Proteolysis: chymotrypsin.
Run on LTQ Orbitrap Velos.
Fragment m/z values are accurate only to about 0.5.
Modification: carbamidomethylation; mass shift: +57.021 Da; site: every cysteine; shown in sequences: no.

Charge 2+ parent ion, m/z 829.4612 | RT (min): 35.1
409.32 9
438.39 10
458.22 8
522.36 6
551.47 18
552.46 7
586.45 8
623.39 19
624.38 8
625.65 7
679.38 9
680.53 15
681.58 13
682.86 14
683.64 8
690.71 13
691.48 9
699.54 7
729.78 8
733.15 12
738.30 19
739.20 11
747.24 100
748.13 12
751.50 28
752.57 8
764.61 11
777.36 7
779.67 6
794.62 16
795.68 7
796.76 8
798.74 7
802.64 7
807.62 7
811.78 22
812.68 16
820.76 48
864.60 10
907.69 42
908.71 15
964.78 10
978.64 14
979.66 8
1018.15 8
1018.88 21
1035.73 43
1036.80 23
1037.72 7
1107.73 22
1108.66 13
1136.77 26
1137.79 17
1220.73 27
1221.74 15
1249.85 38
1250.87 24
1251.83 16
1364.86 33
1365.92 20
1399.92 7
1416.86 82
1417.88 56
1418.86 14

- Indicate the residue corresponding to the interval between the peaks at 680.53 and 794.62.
  The residue mass of asparagine (N) is 114.04, which matches the gap of 114.09.

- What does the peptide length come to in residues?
  15 residues.

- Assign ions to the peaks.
  y3+ +DQF 409.32
y4+ +L 522.36
y5+ +T 623.39
y7+ +GA 751.50
y8+ +L 864.60
y9+ +N 978.64
y10+ +E 1107.73
y11+ +I 1220.73
y13+ +PV 1416.86
b4+ 438.39
b5+ +I 551.47
b6+ +E 680.53
b7+ +N 794.62
b8+ +L 907.69
b9+ +G 964.78
b10+ +A 1035.73
b11+ +T 1136.77
b12+ +L 1249.85
b12++ 625.65
b13+ +D 1364.86
b14++ +Q 747.24
y13-NH3+ 1399.92
precursor-H2O++ 820.76
b5+ isotope 552.46
y5+ isotope 624.38
y7+ isotope 752.57
b7+ isotope 795.68
b8+ isotope 908.71
y9+ isotope 979.66
b10+ isotope 1036.80
y10+ isotope 1108.66
b11+ isotope 1137.79
y11+ isotope 1221.74
b12+ isotope 1250.87
b13+ isotope 1365.92
y13+ isotope 1417.88

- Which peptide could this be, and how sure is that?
  KIPVIENLGATLDQF
Est. probability: 99%